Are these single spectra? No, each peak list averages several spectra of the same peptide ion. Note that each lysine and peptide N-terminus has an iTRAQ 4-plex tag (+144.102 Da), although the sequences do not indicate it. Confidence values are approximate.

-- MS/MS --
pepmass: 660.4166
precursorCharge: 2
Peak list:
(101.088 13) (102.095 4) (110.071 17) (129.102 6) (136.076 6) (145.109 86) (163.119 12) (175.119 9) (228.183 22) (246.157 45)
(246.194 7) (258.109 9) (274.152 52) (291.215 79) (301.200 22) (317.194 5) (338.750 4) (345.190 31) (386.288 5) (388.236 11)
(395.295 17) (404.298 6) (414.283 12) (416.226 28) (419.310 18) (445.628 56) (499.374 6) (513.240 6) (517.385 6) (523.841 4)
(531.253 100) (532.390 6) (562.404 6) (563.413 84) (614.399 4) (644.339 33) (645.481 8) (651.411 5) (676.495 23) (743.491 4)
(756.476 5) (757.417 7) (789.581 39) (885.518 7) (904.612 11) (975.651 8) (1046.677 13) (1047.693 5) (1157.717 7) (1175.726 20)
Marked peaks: {"whole tag": 145.109, "a1": 246.157, "int AAD": 258.109, "b1": 274.152, "y1": 291.215, "a2": 317.194, "b2": 345.190, "int IK": 386.288, "a3": 388.236, "y4 2+": 395.295, "b3": 416.226, "int LIK": 499.374, "b4-H2O": 513.240, "y7 2+": 523.841, "b4": 531.253, "y2": 563.413, "int DLIK": 614.399, "b5": 644.339, "precursor-H2O 2+": 651.411, "y3": 676.495, "b6": 757.417, "y4": 789.581, "y5": 904.612, "y6": 975.651, "y7": 1046.677, "y7 13C": 1047.693}
Best match: EAADLIKK
How sure: very strong, 99%
Elemental formula: C51[13C]9H106N13[15N]3O16; Calculated monoisotopic mass: 1318.8186 Da; Intensity explained: 72%; Protein's organism: Arabidopsis thaliana; Order not shown by the fragments: none

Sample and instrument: The sample was prepared from Arabidopsis thaliana. The technique used to fragment the peptides was HCD.